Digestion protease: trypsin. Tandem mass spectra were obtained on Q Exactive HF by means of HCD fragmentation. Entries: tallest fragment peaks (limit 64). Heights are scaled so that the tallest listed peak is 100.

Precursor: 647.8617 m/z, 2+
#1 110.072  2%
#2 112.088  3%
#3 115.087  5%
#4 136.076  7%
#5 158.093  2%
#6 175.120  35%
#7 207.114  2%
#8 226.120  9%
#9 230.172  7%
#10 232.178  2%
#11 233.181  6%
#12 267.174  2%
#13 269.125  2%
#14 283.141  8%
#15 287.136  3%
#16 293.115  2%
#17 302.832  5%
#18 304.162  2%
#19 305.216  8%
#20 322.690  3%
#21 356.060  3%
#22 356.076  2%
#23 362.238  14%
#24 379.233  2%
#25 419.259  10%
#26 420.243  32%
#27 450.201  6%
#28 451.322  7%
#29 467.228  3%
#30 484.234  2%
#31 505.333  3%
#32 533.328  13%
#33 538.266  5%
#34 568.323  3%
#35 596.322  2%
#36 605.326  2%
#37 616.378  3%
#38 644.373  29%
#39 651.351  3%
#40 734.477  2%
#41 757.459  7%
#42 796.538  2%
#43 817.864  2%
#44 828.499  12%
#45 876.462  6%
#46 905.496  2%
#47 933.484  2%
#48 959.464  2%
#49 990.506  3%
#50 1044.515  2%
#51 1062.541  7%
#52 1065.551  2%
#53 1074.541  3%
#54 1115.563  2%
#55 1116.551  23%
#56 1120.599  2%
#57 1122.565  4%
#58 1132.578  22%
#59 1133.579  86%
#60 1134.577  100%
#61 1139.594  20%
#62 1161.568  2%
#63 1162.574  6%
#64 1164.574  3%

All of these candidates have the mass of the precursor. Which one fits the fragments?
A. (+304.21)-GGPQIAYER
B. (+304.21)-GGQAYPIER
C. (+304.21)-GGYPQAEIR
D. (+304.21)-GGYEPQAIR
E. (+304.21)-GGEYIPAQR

A, which is (+304.21)-GGPQIAYER. The matched b and y ions number 13 for A, 7 for B, 6 for C, 6 for D and 6 for E.

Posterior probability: 0.99
Ions assigned:
  112.088 imm(R-NH3)
  136.076 imm(Y)
  158.093 y1-NH3
  175.120 y1
  283.141 int(GPQ)
  287.136 y2-NH3
  304.162 y2
  305.216 cleaved tag
  362.238 b1
  419.259 b2
  450.201 y3-NH3
  467.228 y3
  538.266 y4
  616.378 a4
  644.373 b4
  651.351 y5
  757.459 b5
  828.499 b6
  876.462 y7
  933.484 y8
  1120.599 b8